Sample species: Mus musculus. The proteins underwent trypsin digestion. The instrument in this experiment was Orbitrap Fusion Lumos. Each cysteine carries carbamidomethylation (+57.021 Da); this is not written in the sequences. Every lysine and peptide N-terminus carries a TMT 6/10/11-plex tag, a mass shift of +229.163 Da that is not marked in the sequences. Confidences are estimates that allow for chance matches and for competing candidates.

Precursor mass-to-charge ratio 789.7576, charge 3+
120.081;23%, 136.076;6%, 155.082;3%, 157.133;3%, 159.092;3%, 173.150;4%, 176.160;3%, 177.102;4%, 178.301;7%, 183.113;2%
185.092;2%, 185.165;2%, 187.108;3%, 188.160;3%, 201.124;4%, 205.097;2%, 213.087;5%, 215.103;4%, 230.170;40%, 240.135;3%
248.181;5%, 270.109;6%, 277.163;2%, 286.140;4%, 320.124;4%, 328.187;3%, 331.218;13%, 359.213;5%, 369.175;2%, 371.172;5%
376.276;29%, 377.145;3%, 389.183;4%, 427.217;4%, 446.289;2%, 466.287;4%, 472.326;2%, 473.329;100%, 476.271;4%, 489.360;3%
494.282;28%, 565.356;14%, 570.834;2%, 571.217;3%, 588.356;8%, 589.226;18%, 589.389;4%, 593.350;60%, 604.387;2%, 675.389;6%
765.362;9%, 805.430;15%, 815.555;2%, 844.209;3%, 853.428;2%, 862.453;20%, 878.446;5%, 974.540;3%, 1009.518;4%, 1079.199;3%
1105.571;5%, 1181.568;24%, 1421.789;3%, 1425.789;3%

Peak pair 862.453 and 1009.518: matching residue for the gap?
They sit 147.065 apart, and that matches phenylalanine (F) (residue mass 147.068).

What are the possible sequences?
TYVPDGFGDIVDALSDPK [99%]

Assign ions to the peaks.
120.081 imm(F) | 136.076 imm(Y) | 177.102 internal GF-CO | 183.113 internal LS-H2O | 185.092 internal PD-CO | 187.108 internal VD-CO | 201.124 internal LS | 205.097 internal GF | 213.087 internal PD | 215.103 internal VD | 230.170 cleaved tag | 270.109 internal PDG | 286.140 internal GDI | 320.124 internal DGF | 328.187 internal DIV | 331.218 b1 | 369.175 internal VPDG | 376.276 y1 | 377.145 internal DGFG | 466.287 a2 | 473.329 y2 | 476.271 b2-H2O | 494.282 b2 | 565.356 a3 | 588.356 y3 | 589.226 internal PDGFGD | 593.350 b3 | 675.389 y4 | 805.430 b5 | 862.453 b6 | 974.540 y7 | 1009.518 b7 | 1181.568 b9
Another precursor seems to contribute: EYQDLLNVK, charge 2, m/z 790.46; its peaks: 589.389 y3 | 765.362 b4 | 815.555 y5 | 878.446 b5 | 1105.571 b7